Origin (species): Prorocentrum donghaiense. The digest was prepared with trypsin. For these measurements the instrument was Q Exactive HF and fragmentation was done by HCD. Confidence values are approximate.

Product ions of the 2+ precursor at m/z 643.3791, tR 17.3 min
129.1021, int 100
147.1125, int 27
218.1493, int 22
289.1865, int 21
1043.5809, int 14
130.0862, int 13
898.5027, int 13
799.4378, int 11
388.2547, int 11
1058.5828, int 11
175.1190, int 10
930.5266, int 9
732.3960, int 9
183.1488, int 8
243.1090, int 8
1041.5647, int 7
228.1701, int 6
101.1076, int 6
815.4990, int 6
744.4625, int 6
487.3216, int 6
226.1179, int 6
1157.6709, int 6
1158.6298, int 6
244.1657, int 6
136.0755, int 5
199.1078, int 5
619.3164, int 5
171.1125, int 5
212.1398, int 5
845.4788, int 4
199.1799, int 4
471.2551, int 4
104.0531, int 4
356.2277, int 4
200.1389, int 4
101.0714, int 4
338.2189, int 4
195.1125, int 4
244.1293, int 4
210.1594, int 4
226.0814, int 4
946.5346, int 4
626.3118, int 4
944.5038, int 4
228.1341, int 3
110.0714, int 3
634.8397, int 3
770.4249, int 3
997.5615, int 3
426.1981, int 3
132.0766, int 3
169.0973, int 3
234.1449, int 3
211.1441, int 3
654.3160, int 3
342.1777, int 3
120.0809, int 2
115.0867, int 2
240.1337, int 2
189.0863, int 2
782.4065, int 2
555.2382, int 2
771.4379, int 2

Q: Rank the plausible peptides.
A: KVQDAGTVVVAAK
P(correct): 99%

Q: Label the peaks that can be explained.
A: y1 (147.1125), y2 (218.1493), y3 (289.1865), y4 (388.2547), y5 (487.3216), y8 (744.4625), y9 (815.4990), y10 (930.5266), y11 (1058.5828), b2 (228.1701), b3 (356.2277), b4 (471.2551), b8 (799.4378), b9 (898.5027), b10 (997.5615), y1-H2O (129.1021), y1-NH3 (130.0862), y2-H2O (200.1389), y11-NH3 (1041.5647), b2-H2O (210.1594), b2-NH3 (211.1441), b3-H2O (338.2189), b8-NH3 (782.4065), a1 (101.1076), a8 (771.4379), int(VA) (171.1125), int(VQ) (228.1341), immonium Q (101.0714)

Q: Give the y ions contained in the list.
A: y1, y2, y3, y4, y5, y8, y9, y10 and y11.

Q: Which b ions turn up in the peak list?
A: b2, b3, b4, b8, b9 and b10.